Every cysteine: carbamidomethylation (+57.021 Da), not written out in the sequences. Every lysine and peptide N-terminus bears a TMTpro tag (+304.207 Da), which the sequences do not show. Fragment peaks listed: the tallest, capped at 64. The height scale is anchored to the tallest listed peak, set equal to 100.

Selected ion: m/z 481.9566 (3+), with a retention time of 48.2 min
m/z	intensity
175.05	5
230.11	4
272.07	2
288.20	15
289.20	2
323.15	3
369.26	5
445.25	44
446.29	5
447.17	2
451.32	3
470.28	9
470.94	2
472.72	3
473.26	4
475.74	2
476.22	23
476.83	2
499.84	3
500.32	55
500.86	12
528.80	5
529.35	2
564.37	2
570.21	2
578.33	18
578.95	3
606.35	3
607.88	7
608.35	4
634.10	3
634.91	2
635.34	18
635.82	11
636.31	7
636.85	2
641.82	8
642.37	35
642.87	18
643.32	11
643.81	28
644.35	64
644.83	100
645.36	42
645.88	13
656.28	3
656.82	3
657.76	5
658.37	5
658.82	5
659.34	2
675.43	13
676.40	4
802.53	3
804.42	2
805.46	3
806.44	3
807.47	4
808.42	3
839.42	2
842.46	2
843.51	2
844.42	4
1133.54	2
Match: KFDGVNR, near certain
Mods: only the fixed ones | Elemental formula: C52[13C]14H108N14[15N]4O17 | Precursor mass error: -0.8 ppm | Intensity explained: 26% | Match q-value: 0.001 | Organism: Streptomyces formicae | Residues whose order the peaks leave open: F2-D3
Fragment ions:
- b3(2+), 500.32
- y4, 445.25
- precursor-18(3+), 476.22
- b6(2+), 635.34
- b5(2+), 578.33
- b1(2+), 369.26
- y4 isotope, 446.29
- b4(2+), 528.80
- y1, 175.05

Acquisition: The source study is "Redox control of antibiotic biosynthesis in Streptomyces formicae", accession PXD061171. Derived from Streptomyces formicae. Sample conditions: material: whole-cell biomass; medium: SFM agar; time: 5 days growth. The proteins had been digested by trypsin. Measured on Orbitrap Eclipse (CID). Fragments were measured at unit resolution, so match them within 0.5 m/z.